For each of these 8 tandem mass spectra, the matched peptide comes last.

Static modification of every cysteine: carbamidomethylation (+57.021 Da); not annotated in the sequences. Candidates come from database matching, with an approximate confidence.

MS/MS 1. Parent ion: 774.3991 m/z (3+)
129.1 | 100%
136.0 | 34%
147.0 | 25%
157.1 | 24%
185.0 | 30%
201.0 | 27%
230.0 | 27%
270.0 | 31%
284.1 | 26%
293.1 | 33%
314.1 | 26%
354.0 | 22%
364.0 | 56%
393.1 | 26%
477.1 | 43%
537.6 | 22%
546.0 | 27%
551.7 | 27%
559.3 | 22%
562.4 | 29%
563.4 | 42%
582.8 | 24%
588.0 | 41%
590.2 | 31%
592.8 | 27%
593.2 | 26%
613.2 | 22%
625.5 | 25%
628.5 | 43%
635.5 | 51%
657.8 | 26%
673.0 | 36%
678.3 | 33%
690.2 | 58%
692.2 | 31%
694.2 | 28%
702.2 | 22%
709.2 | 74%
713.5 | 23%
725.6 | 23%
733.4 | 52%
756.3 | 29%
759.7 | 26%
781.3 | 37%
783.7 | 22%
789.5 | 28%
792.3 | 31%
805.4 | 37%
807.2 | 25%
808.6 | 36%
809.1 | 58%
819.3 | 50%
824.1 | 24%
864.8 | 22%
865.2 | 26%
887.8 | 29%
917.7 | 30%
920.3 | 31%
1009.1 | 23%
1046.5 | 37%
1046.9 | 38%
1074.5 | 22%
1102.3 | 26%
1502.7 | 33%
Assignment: TKYEAIIGLETHCQLSTQTK
Assignment confidence: 90%
Calculated mass: 2320.1733 Da
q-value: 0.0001
Observed mass: 2320.175 Da
Fragment matches:
129.1 | 100% <y1-H2O+>
136.0 | 34% <immonium Y>
147.0 | 25% <y1+>
157.1 | 24% <?>
185.0 | 30% <?>
201.0 | 27% <?>
230.0 | 27% <b2+>
270.0 | 31% <?>
284.1 | 26% <?>
293.1 | 33% <?>
314.1 | 26% <?>
354.0 | 22% <b6++>
364.0 | 56% <?>
393.1 | 26% <b3+>
477.1 | 43% <y4+>
537.6 | 22% <?>
546.0 | 27% <?>
551.7 | 27% <?>
559.3 | 22% <?>
562.4 | 29% <?>
563.4 | 42% <?>
582.8 | 24% <?>
588.0 | 41% <?>
590.2 | 31% <?>
592.8 | 27% <?>
593.2 | 26% <b5+>
613.2 | 22% <?>
625.5 | 25% <?>
628.5 | 43% <?>
635.5 | 51% <?>
657.8 | 26% <y11-H2O++>
673.0 | 36% <?>
678.3 | 33% <?>
690.2 | 58% <?>
692.2 | 31% <?>
694.2 | 28% <?>
702.2 | 22% <?>
709.2 | 74% <?>
713.5 | 23% <?>
725.6 | 23% <?>
733.4 | 52% <?>
756.3 | 29% <?>
759.7 | 26% <?>
781.3 | 37% <?>
783.7 | 22% <?>
789.5 | 28% <?>
792.3 | 31% <?>
805.4 | 37% <y7+>
807.2 | 25% <?>
808.6 | 36% <y14++>
809.1 | 58% <?>
819.3 | 50% <b7+>
824.1 | 24% <?>
864.8 | 22% <?>
865.2 | 26% <y15++>
887.8 | 29% <?>
917.7 | 30% <?>
920.3 | 31% <?>
1009.1 | 23% <?>
1046.5 | 37% <?>
1046.9 | 38% <y18++>
1074.5 | 22% <?>
1102.3 | 26% <y9+>
1502.7 | 33% <y13+>

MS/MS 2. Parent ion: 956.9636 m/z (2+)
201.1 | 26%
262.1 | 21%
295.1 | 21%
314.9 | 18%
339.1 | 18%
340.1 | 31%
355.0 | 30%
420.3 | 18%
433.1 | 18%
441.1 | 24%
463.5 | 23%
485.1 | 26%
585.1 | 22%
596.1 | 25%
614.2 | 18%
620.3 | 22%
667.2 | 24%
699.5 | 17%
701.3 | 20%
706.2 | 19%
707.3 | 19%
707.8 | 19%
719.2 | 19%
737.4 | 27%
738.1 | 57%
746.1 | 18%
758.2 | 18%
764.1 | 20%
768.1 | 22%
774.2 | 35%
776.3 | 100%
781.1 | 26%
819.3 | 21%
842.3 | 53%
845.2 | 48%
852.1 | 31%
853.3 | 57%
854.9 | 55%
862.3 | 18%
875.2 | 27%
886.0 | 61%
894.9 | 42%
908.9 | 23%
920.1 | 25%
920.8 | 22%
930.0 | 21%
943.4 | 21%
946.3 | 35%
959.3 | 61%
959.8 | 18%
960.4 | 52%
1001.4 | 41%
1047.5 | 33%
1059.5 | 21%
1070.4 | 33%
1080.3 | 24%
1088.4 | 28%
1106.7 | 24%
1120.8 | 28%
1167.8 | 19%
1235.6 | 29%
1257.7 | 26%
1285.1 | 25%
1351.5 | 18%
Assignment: ISNFTDFEPLEAESSVK
Assignment confidence: 90%
Calculated mass: 1911.9102 Da
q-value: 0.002
Observed mass: 1911.913 Da
Fragment matches:
201.1 | 26% <b2+>
262.1 | 21% <?>
295.1 | 21% <?>
314.9 | 18% <b3+>
339.1 | 18% <?>
340.1 | 31% <?>
355.0 | 30% <?>
420.3 | 18% <y4+>
433.1 | 18% <?>
441.1 | 24% <?>
463.5 | 23% <?>
485.1 | 26% <?>
585.1 | 22% <?>
596.1 | 25% <?>
614.2 | 18% <?>
620.3 | 22% <y6+>
667.2 | 24% <?>
699.5 | 17% <?>
701.3 | 20% <?>
706.2 | 19% <?>
707.3 | 19% <?>
707.8 | 19% <?>
719.2 | 19% <?>
737.4 | 27% <?>
738.1 | 57% <?>
746.1 | 18% <?>
758.2 | 18% <?>
764.1 | 20% <?>
768.1 | 22% <?>
774.2 | 35% <?>
776.3 | 100% <?>
781.1 | 26% <?>
819.3 | 21% <?>
842.3 | 53% <?>
845.2 | 48% <?>
852.1 | 31% <?>
853.3 | 57% <?>
854.9 | 55% <?>
862.3 | 18% <y8+>
875.2 | 27% <?>
886.0 | 61% <?>
894.9 | 42% <?>
908.9 | 23% <?>
920.1 | 25% <?>
920.8 | 22% <?>
930.0 | 21% <?>
943.4 | 21% <?>
946.3 | 35% <?>
959.3 | 61% <y9+>
959.8 | 18% <?>
960.4 | 52% <?>
1001.4 | 41% <?>
1047.5 | 33% <?>
1059.5 | 21% <?>
1070.4 | 33% <?>
1080.3 | 24% <?>
1088.4 | 28% <y10+>
1106.7 | 24% <?>
1120.8 | 28% <?>
1167.8 | 19% <?>
1235.6 | 29% <y11+>
1257.7 | 26% <?>
1285.1 | 25% <?>
1351.5 | 18% <?>

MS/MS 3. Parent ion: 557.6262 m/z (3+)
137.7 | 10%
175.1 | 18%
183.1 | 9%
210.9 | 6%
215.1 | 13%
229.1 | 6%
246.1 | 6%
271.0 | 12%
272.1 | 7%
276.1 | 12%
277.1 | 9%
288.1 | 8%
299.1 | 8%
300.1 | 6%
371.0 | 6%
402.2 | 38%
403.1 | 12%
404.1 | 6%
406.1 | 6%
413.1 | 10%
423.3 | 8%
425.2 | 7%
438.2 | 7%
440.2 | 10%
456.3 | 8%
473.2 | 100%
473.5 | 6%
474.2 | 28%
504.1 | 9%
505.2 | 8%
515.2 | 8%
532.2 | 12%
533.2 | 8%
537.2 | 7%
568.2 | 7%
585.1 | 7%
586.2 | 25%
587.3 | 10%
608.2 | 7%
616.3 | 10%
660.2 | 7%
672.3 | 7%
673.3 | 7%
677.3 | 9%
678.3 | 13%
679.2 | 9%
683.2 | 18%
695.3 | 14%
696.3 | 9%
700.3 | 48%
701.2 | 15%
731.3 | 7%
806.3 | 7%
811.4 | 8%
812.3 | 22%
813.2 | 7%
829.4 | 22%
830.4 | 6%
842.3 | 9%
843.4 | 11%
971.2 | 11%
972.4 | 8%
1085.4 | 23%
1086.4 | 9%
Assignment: KFFQGSFENLANIR
Assignment confidence: 99%
Calculated mass: 1669.8576 Da
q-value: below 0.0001
Observed mass: 1669.857 Da
Fragment matches:
137.7 | 10% <?>
175.1 | 18% <y1+>
183.1 | 9% <?>
210.9 | 6% <?>
215.1 | 13% <?>
229.1 | 6% <?>
246.1 | 6% <?>
271.0 | 12% <?>
272.1 | 7% <?>
276.1 | 12% <b2+>
277.1 | 9% <?>
288.1 | 8% <y2+>
299.1 | 8% <?>
300.1 | 6% <?>
371.0 | 6% <?>
402.2 | 38% <y3+>
403.1 | 12% <y3+ iso1>
404.1 | 6% <?>
406.1 | 6% <?>
413.1 | 10% <b7-NH3++ or b7-H2O++>
423.3 | 8% <b3+>
425.2 | 7% <?>
438.2 | 7% <?>
440.2 | 10% <?>
456.3 | 8% <?>
473.2 | 100% <y4+>
473.5 | 6% <?>
474.2 | 28% <?>
504.1 | 9% <?>
505.2 | 8% <?>
515.2 | 8% <?>
532.2 | 12% <y9++>
533.2 | 8% <?>
537.2 | 7% <?>
568.2 | 7% <y5-H2O+>
585.1 | 7% <?>
586.2 | 25% <y5+>
587.3 | 10% <y5+ iso1>
608.2 | 7% <b5+>
616.3 | 10% <?>
660.2 | 7% <?>
672.3 | 7% <?>
673.3 | 7% <?>
677.3 | 9% <b6-H2O+>
678.3 | 13% <b6-NH3+>
679.2 | 9% <?>
683.2 | 18% <?>
695.3 | 14% <b6+>
696.3 | 9% <?>
700.3 | 48% <y6+>
701.2 | 15% <y6+ iso1>
731.3 | 7% <?>
806.3 | 7% <?>
811.4 | 8% <y7-H2O+>
812.3 | 22% <y7-NH3+>
813.2 | 7% <y7-NH3+ iso1>
829.4 | 22% <y7+>
830.4 | 6% <y7+ iso1>
842.3 | 9% <b7+>
843.4 | 11% <?>
971.2 | 11% <b8+>
972.4 | 8% <b8+ iso1>
1085.4 | 23% <b9+>
1086.4 | 9% <b9+ iso1>

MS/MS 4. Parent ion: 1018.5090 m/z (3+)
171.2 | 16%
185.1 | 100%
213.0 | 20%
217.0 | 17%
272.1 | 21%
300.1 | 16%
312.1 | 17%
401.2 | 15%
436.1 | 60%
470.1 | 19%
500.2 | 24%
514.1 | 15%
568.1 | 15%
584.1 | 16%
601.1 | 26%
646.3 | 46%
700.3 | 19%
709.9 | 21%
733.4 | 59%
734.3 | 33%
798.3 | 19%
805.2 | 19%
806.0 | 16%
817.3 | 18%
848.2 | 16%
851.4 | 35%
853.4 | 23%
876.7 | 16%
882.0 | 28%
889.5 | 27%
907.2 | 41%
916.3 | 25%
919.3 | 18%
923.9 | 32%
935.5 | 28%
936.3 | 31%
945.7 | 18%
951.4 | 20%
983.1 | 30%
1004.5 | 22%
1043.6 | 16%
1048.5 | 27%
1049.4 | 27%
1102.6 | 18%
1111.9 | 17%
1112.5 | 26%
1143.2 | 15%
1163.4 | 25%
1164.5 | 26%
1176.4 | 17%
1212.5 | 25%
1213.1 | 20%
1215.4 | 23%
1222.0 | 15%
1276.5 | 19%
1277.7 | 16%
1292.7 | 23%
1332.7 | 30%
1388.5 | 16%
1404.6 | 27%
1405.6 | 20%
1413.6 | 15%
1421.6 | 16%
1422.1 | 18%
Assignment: IVSETTSISEVENMEKLDLSDSPITSTK
Assignment confidence: 90%
Calculated mass: 3052.5010 Da
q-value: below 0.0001
Observed mass: 3052.505 Da
Fragment matches:
171.2 | 16% <?>
185.1 | 100% <a2+>
213.0 | 20% <b2+>
217.0 | 17% <?>
272.1 | 21% <a3+>
300.1 | 16% <b3+>
312.1 | 17% <?>
401.2 | 15% <a4+>
436.1 | 60% <y4+>
470.1 | 19% <?>
500.2 | 24% <?>
514.1 | 15% <?>
568.1 | 15% <?>
584.1 | 16% <?>
601.1 | 26% <?>
646.3 | 46% <y6+>
700.3 | 19% <b7-H2O+>
709.9 | 21% <?>
733.4 | 59% <y7+>
734.3 | 33% <y7+ iso1>
798.3 | 19% <?>
805.2 | 19% <?>
806.0 | 16% <?>
817.3 | 18% <?>
848.2 | 16% <y8+>
851.4 | 35% <?>
853.4 | 23% <?>
876.7 | 16% <?>
882.0 | 28% <?>
889.5 | 27% <b16++>
907.2 | 41% <?>
916.3 | 25% <?>
919.3 | 18% <?>
923.9 | 32% <?>
935.5 | 28% <?>
936.3 | 31% <?>
945.7 | 18% <?>
951.4 | 20% <?>
983.1 | 30% <?>
1004.5 | 22% <?>
1043.6 | 16% <?>
1048.5 | 27% <y10+>
1049.4 | 27% <?>
1102.6 | 18% <?>
1111.9 | 17% <?>
1112.5 | 26% <y20++>
1143.2 | 15% <?>
1163.4 | 25% <y11+>
1164.5 | 26% <?>
1176.4 | 17% <?>
1212.5 | 25% <y22++>
1213.1 | 20% <?>
1215.4 | 23% <?>
1222.0 | 15% <?>
1276.5 | 19% <y12+>
1277.7 | 16% <y12+ iso1>
1292.7 | 23% <?>
1332.7 | 30% <?>
1388.5 | 16% <?>
1404.6 | 27% <y13+>
1405.6 | 20% <y13+ iso1>
1413.6 | 15% <?>
1421.6 | 16% <y26++>
1422.1 | 18% <?>

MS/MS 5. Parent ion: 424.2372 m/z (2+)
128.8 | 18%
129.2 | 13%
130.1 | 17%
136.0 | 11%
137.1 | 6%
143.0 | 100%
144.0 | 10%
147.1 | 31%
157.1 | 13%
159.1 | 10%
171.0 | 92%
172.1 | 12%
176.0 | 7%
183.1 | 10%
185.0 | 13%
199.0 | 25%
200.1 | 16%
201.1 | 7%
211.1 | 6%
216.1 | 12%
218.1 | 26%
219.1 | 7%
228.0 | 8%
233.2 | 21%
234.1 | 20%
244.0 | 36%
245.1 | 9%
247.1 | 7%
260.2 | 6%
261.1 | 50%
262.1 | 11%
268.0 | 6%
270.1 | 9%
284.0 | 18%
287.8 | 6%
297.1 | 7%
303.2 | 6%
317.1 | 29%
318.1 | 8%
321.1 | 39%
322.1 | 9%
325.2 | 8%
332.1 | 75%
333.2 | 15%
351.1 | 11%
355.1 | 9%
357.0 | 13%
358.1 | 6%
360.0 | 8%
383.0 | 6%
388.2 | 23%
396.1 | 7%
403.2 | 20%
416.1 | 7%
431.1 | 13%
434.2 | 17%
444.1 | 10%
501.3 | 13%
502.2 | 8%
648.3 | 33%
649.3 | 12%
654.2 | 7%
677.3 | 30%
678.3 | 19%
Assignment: GIGWLSSK
Assignment confidence: 99%
Calculated mass: 846.4600 Da
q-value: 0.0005
Observed mass: 846.460 Da
Fragment matches:
128.8 | 18% <?>
129.2 | 13% <?>
130.1 | 17% <?>
136.0 | 11% <?>
137.1 | 6% <?>
143.0 | 100% <a2+>
144.0 | 10% <?>
147.1 | 31% <y1+>
157.1 | 13% <?>
159.1 | 10% <immonium W>
171.0 | 92% <b2+>
172.1 | 12% <?>
176.0 | 7% <?>
183.1 | 10% <?>
185.0 | 13% <?>
199.0 | 25% <?>
200.1 | 16% <?>
201.1 | 7% <?>
211.1 | 6% <b3-NH3+>
216.1 | 12% <y2-H2O+>
218.1 | 26% <?>
219.1 | 7% <?>
228.0 | 8% <b3+>
233.2 | 21% <?>
234.1 | 20% <y2+>
244.0 | 36% <?>
245.1 | 9% <?>
247.1 | 7% <?>
260.2 | 6% <?>
261.1 | 50% <?>
262.1 | 11% <?>
268.0 | 6% <?>
270.1 | 9% <?>
284.0 | 18% <?>
287.8 | 6% <?>
297.1 | 7% <?>
303.2 | 6% <y3-H2O+>
317.1 | 29% <?>
318.1 | 8% <?>
321.1 | 39% <y3+>
322.1 | 9% <?>
325.2 | 8% <?>
332.1 | 75% <?>
333.2 | 15% <?>
351.1 | 11% <?>
355.1 | 9% <?>
357.0 | 13% <?>
358.1 | 6% <?>
360.0 | 8% <?>
383.0 | 6% <?>
388.2 | 23% <?>
396.1 | 7% <b4-H2O+>
403.2 | 20% <?>
416.1 | 7% <?>
431.1 | 13% <?>
434.2 | 17% <y4+>
444.1 | 10% <?>
501.3 | 13% <?>
502.2 | 8% <?>
648.3 | 33% <?>
649.3 | 12% <?>
654.2 | 7% <?>
677.3 | 30% <y6+>
678.3 | 19% <?>

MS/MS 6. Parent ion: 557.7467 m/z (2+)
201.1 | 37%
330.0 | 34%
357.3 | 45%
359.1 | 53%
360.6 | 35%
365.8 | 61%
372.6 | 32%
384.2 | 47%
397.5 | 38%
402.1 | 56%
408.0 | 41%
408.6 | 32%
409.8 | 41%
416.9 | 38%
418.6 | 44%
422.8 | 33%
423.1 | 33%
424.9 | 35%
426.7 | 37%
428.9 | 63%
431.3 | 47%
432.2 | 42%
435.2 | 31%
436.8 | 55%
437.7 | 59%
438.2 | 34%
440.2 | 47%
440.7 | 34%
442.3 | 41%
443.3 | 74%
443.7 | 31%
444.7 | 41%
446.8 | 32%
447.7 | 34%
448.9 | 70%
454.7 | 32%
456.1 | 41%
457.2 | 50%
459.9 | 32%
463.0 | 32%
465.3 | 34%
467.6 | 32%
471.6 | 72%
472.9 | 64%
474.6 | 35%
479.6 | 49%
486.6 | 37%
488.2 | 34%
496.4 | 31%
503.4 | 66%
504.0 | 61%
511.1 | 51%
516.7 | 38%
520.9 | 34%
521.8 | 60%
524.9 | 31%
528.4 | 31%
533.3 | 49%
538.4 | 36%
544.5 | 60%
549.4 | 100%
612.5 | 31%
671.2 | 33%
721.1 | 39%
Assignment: DLTNTM[Oxidation]M[Oxidation]TR
Assignment confidence: 90%
Calculated mass: 1113.4794 Da
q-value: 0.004
Observed mass: 1113.479 Da
Fragment matches:
201.1 | 37% <a2+>
330.0 | 34% <b3+>
357.3 | 45% <?>
359.1 | 53% <?>
360.6 | 35% <?>
365.8 | 61% <?>
372.6 | 32% <?>
384.2 | 47% <?>
397.5 | 38% <?>
402.1 | 56% <?>
408.0 | 41% <?>
408.6 | 32% <?>
409.8 | 41% <?>
416.9 | 38% <?>
418.6 | 44% <?>
422.8 | 33% <?>
423.1 | 33% <y3+>
424.9 | 35% <?>
426.7 | 37% <?>
428.9 | 63% <?>
431.3 | 47% <?>
432.2 | 42% <?>
435.2 | 31% <?>
436.8 | 55% <?>
437.7 | 59% <?>
438.2 | 34% <?>
440.2 | 47% <?>
440.7 | 34% <?>
442.3 | 41% <?>
443.3 | 74% <?>
443.7 | 31% <?>
444.7 | 41% <?>
446.8 | 32% <?>
447.7 | 34% <?>
448.9 | 70% <?>
454.7 | 32% <?>
456.1 | 41% <?>
457.2 | 50% <?>
459.9 | 32% <?>
463.0 | 32% <?>
465.3 | 34% <?>
467.6 | 32% <?>
471.6 | 72% <?>
472.9 | 64% <?>
474.6 | 35% <?>
479.6 | 49% <?>
486.6 | 37% <?>
488.2 | 34% <?>
496.4 | 31% <?>
503.4 | 66% <?>
504.0 | 61% <?>
511.1 | 51% <?>
516.7 | 38% <?>
520.9 | 34% <?>
521.8 | 60% <?>
524.9 | 31% <?>
528.4 | 31% <?>
533.3 | 49% <?>
538.4 | 36% <?>
544.5 | 60% <?>
549.4 | 100% <?>
612.5 | 31% <?>
671.2 | 33% <y5+>
721.1 | 39% <?>

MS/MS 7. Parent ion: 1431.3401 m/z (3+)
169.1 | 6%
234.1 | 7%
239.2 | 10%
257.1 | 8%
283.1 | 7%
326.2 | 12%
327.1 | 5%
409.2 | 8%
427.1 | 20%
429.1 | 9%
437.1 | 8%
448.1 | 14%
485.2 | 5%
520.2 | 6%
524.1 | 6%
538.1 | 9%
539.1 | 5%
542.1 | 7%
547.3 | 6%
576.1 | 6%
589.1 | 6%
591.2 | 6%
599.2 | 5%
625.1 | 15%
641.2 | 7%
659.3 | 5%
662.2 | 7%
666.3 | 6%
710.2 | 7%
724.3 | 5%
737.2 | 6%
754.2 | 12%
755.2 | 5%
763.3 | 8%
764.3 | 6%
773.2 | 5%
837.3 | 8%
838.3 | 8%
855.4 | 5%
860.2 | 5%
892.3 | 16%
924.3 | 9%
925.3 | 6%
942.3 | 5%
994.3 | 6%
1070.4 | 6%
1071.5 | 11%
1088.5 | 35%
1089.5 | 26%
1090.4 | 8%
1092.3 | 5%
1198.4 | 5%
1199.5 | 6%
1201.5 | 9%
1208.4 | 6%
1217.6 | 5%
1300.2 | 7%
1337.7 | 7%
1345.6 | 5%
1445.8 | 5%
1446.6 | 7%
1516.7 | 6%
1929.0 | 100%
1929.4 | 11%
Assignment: ATQQPVETSEESTATQQPVETSEESTATQQPVETDVTLSK
Assignment confidence: 90%
Calculated mass: 4290.9987 Da
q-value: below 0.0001
Observed mass: 4290.998 Da
Fragment matches:
169.1 | 6% <?>
234.1 | 7% <y2+>
239.2 | 10% <?>
257.1 | 8% <?>
283.1 | 7% <b3-H2O+>
326.2 | 12% <?>
327.1 | 5% <?>
409.2 | 8% <?>
427.1 | 20% <?>
429.1 | 9% <b4+>
437.1 | 8% <?>
448.1 | 14% <y4+>
485.2 | 5% <?>
520.2 | 6% <?>
524.1 | 6% <?>
538.1 | 9% <?>
539.1 | 5% <?>
542.1 | 7% <?>
547.3 | 6% <y5+>
576.1 | 6% <?>
589.1 | 6% <?>
591.2 | 6% <?>
599.2 | 5% <?>
625.1 | 15% <b6+>
641.2 | 7% <?>
659.3 | 5% <?>
662.2 | 7% <y6+>
666.3 | 6% <?>
710.2 | 7% <?>
724.3 | 5% <?>
737.2 | 6% <b7-NH3+>
754.2 | 12% <b7+>
755.2 | 5% <b7+ iso1>
763.3 | 8% <y7+>
764.3 | 6% <?>
773.2 | 5% <?>
837.3 | 8% <b8-H2O+>
838.3 | 8% <?>
855.4 | 5% <b8+>
860.2 | 5% <?>
892.3 | 16% <y8+>
924.3 | 9% <b9-H2O+>
925.3 | 6% <?>
942.3 | 5% <b9+>
994.3 | 6% <?>
1070.4 | 6% <y10-H2O+>
1071.5 | 11% <b20++ or b10+>
1088.5 | 35% <y10+>
1089.5 | 26% <y10+ iso1>
1090.4 | 8% <?>
1092.3 | 5% <?>
1198.4 | 5% <y11-H2O+>
1199.5 | 6% <y11-NH3+>
1201.5 | 9% <?>
1208.4 | 6% <?>
1217.6 | 5% <?>
1300.2 | 7% <?>
1337.7 | 7% <?>
1345.6 | 5% <?>
1445.8 | 5% <?>
1446.6 | 7% <?>
1516.7 | 6% <y14+>
1929.0 | 100% <?>
1929.4 | 11% <?>

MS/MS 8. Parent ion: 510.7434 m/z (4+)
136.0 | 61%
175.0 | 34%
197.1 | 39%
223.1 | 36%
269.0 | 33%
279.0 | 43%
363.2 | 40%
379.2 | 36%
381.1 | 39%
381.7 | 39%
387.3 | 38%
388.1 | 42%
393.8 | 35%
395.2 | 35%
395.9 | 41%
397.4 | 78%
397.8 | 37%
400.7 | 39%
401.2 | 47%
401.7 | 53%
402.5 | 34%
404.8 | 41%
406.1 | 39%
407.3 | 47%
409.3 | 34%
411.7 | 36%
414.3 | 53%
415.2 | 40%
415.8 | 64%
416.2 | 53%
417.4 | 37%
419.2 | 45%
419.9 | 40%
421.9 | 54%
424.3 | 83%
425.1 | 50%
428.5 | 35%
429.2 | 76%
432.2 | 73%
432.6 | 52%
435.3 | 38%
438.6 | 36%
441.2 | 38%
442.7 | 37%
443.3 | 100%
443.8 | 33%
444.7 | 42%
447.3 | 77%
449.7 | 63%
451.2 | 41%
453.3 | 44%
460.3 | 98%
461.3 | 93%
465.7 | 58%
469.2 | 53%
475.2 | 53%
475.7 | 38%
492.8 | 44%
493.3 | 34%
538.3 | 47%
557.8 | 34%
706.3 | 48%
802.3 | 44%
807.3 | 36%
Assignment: QLGESDSDYDKEKLQER
Assignment confidence: 85%
Calculated mass: 2038.9443 Da
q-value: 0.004
Observed mass: 2038.944 Da
Fragment matches:
136.0 | 61% <immonium Y>
175.0 | 34% <y1+>
197.1 | 39% <?>
223.1 | 36% <?>
269.0 | 33% <?>
279.0 | 43% <?>
363.2 | 40% <?>
379.2 | 36% <?>
381.1 | 39% <?>
381.7 | 39% <?>
387.3 | 38% <?>
388.1 | 42% <?>
393.8 | 35% <?>
395.2 | 35% <?>
395.9 | 41% <?>
397.4 | 78% <?>
397.8 | 37% <?>
400.7 | 39% <?>
401.2 | 47% <?>
401.7 | 53% <?>
402.5 | 34% <?>
404.8 | 41% <?>
406.1 | 39% <?>
407.3 | 47% <?>
409.3 | 34% <?>
411.7 | 36% <?>
414.3 | 53% <?>
415.2 | 40% <?>
415.8 | 64% <?>
416.2 | 53% <?>
417.4 | 37% <?>
419.2 | 45% <?>
419.9 | 40% <?>
421.9 | 54% <?>
424.3 | 83% <?>
425.1 | 50% <?>
428.5 | 35% <?>
429.2 | 76% <?>
432.2 | 73% <y3+>
432.6 | 52% <?>
435.3 | 38% <?>
438.6 | 36% <?>
441.2 | 38% <?>
442.7 | 37% <?>
443.3 | 100% <?>
443.8 | 33% <?>
444.7 | 42% <?>
447.3 | 77% <?>
449.7 | 63% <?>
451.2 | 41% <?>
453.3 | 44% <?>
460.3 | 98% <?>
461.3 | 93% <?>
465.7 | 58% <?>
469.2 | 53% <?>
475.2 | 53% <?>
475.7 | 38% <?>
492.8 | 44% <?>
493.3 | 34% <?>
538.3 | 47% <?>
557.8 | 34% <?>
706.3 | 48% <?>
802.3 | 44% <y6+>
807.3 | 36% <?>

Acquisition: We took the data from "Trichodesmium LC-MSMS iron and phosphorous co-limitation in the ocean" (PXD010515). Sampled organism(s): Trichodesmium erythraeum IMS101. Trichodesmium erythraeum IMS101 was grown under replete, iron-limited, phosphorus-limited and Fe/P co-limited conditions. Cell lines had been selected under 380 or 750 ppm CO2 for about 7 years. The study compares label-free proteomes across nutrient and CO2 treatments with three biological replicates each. Experimental condition: strain: IMS101. Peptides were produced with trypsin as the protease. The instrument was Orbitrap Fusion. Fragment masses are of low resolution, good to about 0.5 m/z.